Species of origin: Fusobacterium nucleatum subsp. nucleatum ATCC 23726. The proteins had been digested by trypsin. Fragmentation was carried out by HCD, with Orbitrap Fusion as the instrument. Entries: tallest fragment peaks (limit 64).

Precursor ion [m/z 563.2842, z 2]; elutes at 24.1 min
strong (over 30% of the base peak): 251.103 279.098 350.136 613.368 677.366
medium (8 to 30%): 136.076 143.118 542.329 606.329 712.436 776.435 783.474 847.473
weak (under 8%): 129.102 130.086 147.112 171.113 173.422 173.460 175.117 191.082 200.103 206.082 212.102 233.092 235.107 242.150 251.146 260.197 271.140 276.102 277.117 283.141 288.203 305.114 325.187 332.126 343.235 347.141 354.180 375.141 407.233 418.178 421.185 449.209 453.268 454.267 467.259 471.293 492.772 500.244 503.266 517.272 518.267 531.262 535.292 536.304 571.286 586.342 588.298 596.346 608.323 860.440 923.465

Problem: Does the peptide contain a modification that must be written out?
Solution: Yes, specifically oxidation on M8.

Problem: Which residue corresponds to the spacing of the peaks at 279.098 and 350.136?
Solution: The gap equals 71.038 and corresponds to alanine (A), which has a residue mass of 71.037.

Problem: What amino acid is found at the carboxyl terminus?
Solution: It is lysine (K).

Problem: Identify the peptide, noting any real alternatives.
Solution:
  DYAVAAQM(ox)LK, probability 0.99

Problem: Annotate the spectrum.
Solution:
m/z 129.102: y1-H2O
m/z 130.086: y1-NH3
m/z 136.076: immonium Y
m/z 143.118: internal-AV-CO
m/z 147.112: y1
m/z 171.113: internal-AV
m/z 200.103: internal-AQ
m/z 235.107: internal-YA
m/z 242.150: internal-AVA
m/z 251.103: a2
m/z 260.197: y2
m/z 271.140: internal-AAQ
m/z 276.102: internal-QM(ox)
m/z 279.098: b2
m/z 332.126: b3-H2O
m/z 343.235: y3-CH4SO
m/z 347.141: internal-AQM(ox)
m/z 350.136: b3
m/z 407.233: y3
m/z 418.178: internal-AAQM(ox)
m/z 471.293: y4-CH4SO
m/z 518.267: y4-NH3
m/z 535.292: y4
m/z 542.329: y5-CH4SO
m/z 606.329: y5
m/z 613.368: y6-CH4SO
m/z 677.366: y6
m/z 712.436: y7-CH4SO
m/z 776.435: y7
m/z 783.474: y8-CH4SO
m/z 847.473: y8

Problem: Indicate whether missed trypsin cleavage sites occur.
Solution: No missed cleavages.

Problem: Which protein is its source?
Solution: Riboflavin biosynthesis protein RibBA (ribA, D5RAX5), residues 331 to 340.

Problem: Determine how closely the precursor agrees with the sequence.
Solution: The theoretical m/z is 563.2841, which gives an error of +0.2 ppm.